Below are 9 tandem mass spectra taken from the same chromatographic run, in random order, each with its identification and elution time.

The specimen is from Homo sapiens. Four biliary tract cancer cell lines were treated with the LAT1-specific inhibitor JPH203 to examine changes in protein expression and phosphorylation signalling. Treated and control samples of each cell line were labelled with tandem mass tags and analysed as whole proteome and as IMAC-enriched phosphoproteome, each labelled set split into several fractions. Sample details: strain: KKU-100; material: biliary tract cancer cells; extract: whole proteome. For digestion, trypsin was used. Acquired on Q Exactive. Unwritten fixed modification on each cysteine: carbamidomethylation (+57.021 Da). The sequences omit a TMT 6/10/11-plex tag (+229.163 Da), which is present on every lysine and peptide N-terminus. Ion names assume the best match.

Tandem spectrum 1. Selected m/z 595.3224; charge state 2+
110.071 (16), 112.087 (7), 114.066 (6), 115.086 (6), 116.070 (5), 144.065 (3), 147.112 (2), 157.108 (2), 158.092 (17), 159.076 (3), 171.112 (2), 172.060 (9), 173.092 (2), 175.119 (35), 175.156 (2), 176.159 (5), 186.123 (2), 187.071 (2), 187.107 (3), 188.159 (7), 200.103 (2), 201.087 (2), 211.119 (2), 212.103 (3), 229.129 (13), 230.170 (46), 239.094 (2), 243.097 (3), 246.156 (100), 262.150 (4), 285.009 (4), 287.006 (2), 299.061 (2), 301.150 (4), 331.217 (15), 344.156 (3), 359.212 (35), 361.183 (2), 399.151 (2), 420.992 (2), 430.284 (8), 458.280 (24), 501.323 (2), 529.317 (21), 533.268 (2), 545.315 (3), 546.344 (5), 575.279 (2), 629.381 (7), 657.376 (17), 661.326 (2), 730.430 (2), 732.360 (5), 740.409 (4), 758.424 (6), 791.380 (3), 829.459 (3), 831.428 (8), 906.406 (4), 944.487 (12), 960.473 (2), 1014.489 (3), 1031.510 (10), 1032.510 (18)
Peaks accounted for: y1 +R at 175.119 | y2 +A at 246.156 | y3 +D at 361.183 | y5 +TA at 533.268 | y6 +Q at 661.326 | y7 +A at 732.360 | y8 +V at 831.428 | b1 +E at 359.212 | b2 +V at 458.280 | b3 +A at 529.317 | b4 +Q at 657.376 | b5 +T at 758.424 | b6 +A at 829.459 | b7 +D at 944.487 | y1-H2O at 157.108 | y1-NH3 at 158.092 | y2-NH3 at 229.129 | y3-NH3 at 344.156 | b5-H2O at 740.409 | a1 at 331.217 | a2 at 430.284 | a3 at 501.323 | a4 at 629.381 | a5 at 730.430 | AD-CO internal at 159.076 | VA internal at 171.112 | TA internal at 173.092 | AD internal at 187.071 | AQ internal at 200.103 | AQT internal at 301.150 | R-NH3 immonium at 112.087 | tag ion at 230.170
Assignment: EVAQTADAR
Chance of being right: 0.99
Eluted at 40.0 min

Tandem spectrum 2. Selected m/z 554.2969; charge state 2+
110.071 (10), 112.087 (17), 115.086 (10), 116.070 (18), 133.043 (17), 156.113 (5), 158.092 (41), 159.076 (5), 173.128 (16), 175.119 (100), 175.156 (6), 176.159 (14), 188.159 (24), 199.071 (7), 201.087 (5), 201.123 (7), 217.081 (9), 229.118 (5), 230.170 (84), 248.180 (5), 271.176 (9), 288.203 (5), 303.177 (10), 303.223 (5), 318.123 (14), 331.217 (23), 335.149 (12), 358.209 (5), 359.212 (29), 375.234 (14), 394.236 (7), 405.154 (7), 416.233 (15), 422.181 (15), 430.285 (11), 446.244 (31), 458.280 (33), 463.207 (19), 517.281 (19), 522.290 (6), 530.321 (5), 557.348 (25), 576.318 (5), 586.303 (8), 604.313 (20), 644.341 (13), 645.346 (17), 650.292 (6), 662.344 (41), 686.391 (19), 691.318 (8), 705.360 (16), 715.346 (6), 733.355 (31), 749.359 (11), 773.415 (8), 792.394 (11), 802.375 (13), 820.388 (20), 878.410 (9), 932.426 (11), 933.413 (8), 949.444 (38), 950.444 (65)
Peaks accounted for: y1 +R at 175.119 | y2 +I at 288.203 | y3 +S at 375.234 | y6 +ASE at 662.344 | b1 +T at 331.217 | b2 +D at 446.244 | b3 +A at 517.281 | b4 +S at 604.313 | b5 +E at 733.355 | b6 +S at 820.388 | y1-NH3 at 158.092 | y2-NH3 at 271.176 | y3-NH3 at 358.209 | y6-H2O at 644.341 | b4-H2O at 586.303 | b5-H2O at 715.346 | b6-H2O at 802.375 | a1 at 303.223 | a4 at 576.318 | a5 at 705.360 | a6 at 792.394 | R-NH3 immonium at 112.087 | tag ion at 230.170
Assignment: TDASESIR
Chance of being right: 0.99
Eluted at 43.4 min

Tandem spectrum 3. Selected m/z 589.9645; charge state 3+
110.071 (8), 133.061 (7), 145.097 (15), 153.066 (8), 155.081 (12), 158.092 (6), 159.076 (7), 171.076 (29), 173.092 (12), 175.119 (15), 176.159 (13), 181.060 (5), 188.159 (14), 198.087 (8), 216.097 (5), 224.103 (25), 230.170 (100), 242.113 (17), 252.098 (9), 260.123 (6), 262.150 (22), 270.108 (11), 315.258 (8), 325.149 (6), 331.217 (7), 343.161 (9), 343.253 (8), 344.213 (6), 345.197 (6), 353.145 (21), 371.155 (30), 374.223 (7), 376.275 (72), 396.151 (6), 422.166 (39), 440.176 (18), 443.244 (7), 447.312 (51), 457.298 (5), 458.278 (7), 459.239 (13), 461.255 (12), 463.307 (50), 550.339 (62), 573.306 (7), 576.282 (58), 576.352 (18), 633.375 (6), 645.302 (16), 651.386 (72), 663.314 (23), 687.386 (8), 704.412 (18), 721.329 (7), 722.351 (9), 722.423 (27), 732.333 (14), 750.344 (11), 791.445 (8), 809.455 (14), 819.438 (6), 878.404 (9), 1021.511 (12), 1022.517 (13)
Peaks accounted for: y1 +K at 376.275 | y2 +A at 447.312 | y3 +E at 576.352 | y4 +Q at 704.412 | y5 +D at 819.438 | b2 +SG at 374.223 | b3 +S at 461.255 | b4 +D at 576.282 | b5 +S at 663.314 | b6 +S at 750.344 | b7 +Q at 878.404 | y4-NH3 at 687.386 | b3-H2O at 443.244 | b5-H2O at 645.302 | b6-H2O at 732.333 | a6 at 722.351 | tag ion at 230.170
Assignment: SGSDSSQADQEAK
Chance of being right: 0.99
Eluted at 42.3 min

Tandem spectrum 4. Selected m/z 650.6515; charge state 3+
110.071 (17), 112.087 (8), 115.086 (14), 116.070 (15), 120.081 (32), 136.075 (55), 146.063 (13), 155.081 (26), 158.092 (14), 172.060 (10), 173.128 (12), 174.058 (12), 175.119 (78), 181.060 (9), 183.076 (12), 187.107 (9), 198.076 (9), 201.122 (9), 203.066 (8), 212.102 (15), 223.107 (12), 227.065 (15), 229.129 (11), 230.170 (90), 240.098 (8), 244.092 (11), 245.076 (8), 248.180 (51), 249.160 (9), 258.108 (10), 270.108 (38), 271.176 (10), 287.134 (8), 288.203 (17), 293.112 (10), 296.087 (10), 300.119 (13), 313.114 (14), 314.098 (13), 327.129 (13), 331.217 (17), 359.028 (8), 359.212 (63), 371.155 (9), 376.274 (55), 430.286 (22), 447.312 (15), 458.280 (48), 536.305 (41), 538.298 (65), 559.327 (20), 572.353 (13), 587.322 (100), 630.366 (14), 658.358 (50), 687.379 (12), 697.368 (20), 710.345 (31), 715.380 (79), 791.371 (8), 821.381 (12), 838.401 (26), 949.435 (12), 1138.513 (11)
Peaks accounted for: y1 +R at 175.119 | y2 +L at 288.203 | y4 +SY at 538.298 | y6 +GD at 710.345 | y7 +Q at 838.401 | y10 +GDQ at 1138.513 | b1 +E at 359.212 | b2 +V at 458.280 | b3 +E at 587.322 | b4 +A at 658.358 | b5 +G at 715.380 | y1-NH3 at 158.092 | y2-NH3 at 271.176 | y7-NH3 at 821.381 | y8-NH3 at 949.435 | b5-H2O at 697.368 | a1 at 331.217 | a2 at 430.286 | a3 at 559.327 | a4 at 630.366 | GP internal at 155.081 | DS internal at 203.066 | GPG internal at 212.102 | EAG-H2O internal at 240.098 | DQ internal at 244.092 | EAG internal at 258.108 | PGD internal at 270.108 | GPGD internal at 327.129 | R-NH3 immonium at 112.087 | Y immonium at 136.075 | tag ion at 230.170
Assignment: EVEAGPGDQQGDSYLR
Chance of being right: 0.99
Eluted at 73.0 min

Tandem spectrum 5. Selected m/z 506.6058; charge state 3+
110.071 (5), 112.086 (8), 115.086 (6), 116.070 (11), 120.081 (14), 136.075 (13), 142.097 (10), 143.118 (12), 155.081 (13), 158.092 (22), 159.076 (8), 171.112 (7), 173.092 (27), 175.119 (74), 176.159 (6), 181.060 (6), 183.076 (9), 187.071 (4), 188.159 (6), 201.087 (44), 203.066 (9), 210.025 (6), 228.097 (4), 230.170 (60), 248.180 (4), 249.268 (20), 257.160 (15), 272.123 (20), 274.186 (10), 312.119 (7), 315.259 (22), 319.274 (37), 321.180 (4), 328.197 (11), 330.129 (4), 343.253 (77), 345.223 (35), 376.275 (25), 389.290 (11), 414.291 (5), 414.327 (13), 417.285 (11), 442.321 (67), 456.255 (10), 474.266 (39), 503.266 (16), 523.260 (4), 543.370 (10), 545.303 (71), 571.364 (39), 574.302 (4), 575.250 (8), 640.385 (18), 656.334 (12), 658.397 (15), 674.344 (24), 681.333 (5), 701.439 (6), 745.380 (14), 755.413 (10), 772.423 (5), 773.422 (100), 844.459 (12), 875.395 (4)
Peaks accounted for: y1 +R at 175.119 | y2 +V at 274.186 | y3 +A at 345.223 | y4 +E at 474.266 | y5 +A at 545.303 | y6 +E at 674.344 | y7 +A at 745.380 | b1 +L at 343.253 | b2 +V at 442.321 | b3 +E at 571.364 | b4 +S at 658.397 | b5 +D at 773.422 | b6 +A at 844.459 | y1-NH3 at 158.092 | y2-NH3 at 257.160 | y3-NH3 at 328.197 | y4-H2O at 456.255 | y6-H2O at 656.334 | b4-H2O at 640.385 | b5-H2O at 755.413 | a1 at 315.259 | a2 at 414.327 | a3 at 543.370 | AV-CO internal at 143.118 | DA-CO internal at 159.076 | AV internal at 171.112 | AE-CO internal at 173.092 | AE-H2O internal at 183.076 | DA internal at 187.071 | AE internal at 201.087 | SD internal at 203.066 | AEA internal at 272.123 | EAE-H2O internal at 312.119 | EAE internal at 330.129 | R-NH3 immonium at 112.086 | tag ion at 230.170
Assignment: LVESDAEAEAVR
Chance of being right: 0.99
Eluted at 74.6 min

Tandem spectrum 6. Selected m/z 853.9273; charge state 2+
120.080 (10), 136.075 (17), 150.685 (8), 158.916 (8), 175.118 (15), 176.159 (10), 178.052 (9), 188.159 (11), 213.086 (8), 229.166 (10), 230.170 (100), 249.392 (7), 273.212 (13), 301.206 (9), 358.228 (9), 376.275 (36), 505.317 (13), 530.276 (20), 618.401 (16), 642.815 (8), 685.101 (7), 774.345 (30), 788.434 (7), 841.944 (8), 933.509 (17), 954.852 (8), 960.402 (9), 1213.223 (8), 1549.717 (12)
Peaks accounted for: y1 +K at 376.275 | y2 +E at 505.317 | y3 +L at 618.401 | y6 +GEE at 933.509 | b1 +A at 301.206 | b2 +G at 358.228 | b4 +GD at 530.276 | b6 +ED at 774.345 | b8 +GE at 960.402 | a1 at 273.212 | tag ion at 230.170
Assignment: AGGDEDGEELEK
Chance of being right: 0.99
Eluted at 65.2 min

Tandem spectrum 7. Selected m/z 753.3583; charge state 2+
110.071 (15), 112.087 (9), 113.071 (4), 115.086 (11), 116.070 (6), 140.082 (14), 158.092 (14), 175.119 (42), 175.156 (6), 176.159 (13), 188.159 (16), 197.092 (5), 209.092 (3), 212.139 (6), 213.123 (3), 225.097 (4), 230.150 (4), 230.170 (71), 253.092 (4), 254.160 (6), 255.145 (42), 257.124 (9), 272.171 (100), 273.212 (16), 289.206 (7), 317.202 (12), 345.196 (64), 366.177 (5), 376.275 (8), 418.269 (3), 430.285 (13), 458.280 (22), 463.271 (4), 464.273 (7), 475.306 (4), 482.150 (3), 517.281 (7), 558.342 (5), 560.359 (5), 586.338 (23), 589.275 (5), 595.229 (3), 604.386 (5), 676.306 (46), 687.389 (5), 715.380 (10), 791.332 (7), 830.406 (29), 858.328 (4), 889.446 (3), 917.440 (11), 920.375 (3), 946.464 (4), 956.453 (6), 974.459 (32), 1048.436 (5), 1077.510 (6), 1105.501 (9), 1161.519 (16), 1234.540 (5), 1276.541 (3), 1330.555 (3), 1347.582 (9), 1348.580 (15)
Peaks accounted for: y1 +R at 175.119 | y2 +P at 272.171 | y5 +GME at 589.275 | y6 +S at 676.306 | y7 +D at 791.332 | y8 +E at 920.375 | y9 +Q at 1048.436 | y10 +I at 1161.519 | b1 +D at 345.196 | b2 +I at 458.280 | b3 +Q at 586.338 | b4 +E at 715.380 | b5 +D at 830.406 | b6 +S at 917.440 | b7 +G at 974.459 | b8 +M at 1105.501 | b9 +E at 1234.540 | y1-NH3 at 158.092 | y2-H2O at 254.160 | y2-NH3 at 255.145 | b7-H2O at 956.453 | a1 at 317.202 | a2 at 430.285 | a3 at 558.342 | a4 at 687.389 | a6 at 889.446 | a7 at 946.464 | a8 at 1077.510 | R-NH3 immonium at 112.087 | tag ion at 230.170
Assignment: DIQEDSGMEPR
Chance of being right: 0.99
Eluted at 62.5 min

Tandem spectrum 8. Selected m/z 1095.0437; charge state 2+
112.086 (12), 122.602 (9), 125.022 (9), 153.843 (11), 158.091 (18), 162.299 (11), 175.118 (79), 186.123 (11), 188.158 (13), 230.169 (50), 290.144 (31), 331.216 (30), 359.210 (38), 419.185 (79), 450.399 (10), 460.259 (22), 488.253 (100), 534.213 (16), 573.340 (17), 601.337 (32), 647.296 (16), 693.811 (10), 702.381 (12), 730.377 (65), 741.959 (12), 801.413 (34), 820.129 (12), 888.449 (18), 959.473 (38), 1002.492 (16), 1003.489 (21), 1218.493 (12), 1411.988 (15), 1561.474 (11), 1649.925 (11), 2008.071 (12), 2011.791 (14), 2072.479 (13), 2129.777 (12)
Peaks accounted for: y1 +R at 175.118 | y2 +D at 290.144 | y3 +E at 419.185 | y4 +D at 534.213 | y5 +L at 647.296 | y8 +NVV at 959.473 | b1 +E at 359.210 | b2 +E at 488.253 | b3 +I at 601.337 | b4 +E at 730.377 | b5 +A at 801.413 | b6 +S at 888.449 | b7 +N at 1002.492 | y1-NH3 at 158.091 | a1 at 331.216 | a2 at 460.259 | a3 at 573.340 | a4 at 702.381 | R-NH3 immonium at 112.086 | tag ion at 230.169 | b7 M+1 at 1003.489
Assignment: EEIEASNIDNVVLDEDR
Chance of being right: 0.99
Eluted at 104.0 min

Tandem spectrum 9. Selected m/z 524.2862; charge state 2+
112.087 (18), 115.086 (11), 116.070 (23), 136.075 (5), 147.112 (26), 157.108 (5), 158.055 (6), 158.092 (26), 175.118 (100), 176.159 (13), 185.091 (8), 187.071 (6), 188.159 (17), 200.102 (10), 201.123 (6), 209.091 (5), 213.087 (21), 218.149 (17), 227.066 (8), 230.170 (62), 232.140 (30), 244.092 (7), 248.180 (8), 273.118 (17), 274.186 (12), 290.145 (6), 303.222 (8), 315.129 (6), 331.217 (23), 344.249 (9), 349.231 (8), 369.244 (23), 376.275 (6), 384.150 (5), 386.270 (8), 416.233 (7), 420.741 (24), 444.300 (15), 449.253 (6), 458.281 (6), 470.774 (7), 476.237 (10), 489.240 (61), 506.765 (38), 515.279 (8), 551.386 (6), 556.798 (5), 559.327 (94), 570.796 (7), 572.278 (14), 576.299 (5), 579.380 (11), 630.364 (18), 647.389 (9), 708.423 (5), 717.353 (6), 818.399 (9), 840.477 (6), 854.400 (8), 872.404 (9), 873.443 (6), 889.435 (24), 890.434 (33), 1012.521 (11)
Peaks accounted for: y1 +R at 175.118 | y2 +D at 290.145 | y4 +AQ at 489.240 | y6 +LD at 717.353 | b1 +T at 331.217 | b2 +L at 444.300 | b3 +D at 559.327 | b4 +A at 630.364 | b6 +QD at 873.443 | y1-H2O at 157.108 | y1-NH3 at 158.092 | y2-NH3 at 273.118 | a1 at 303.222 | prec-H2O++ at 515.279 | DAQ internal at 315.129 | R-NH3 immonium at 112.087 | tag ion at 230.170
Assignment: TLDAQDR
Chance of being right: 0.99
Eluted at 43.1 min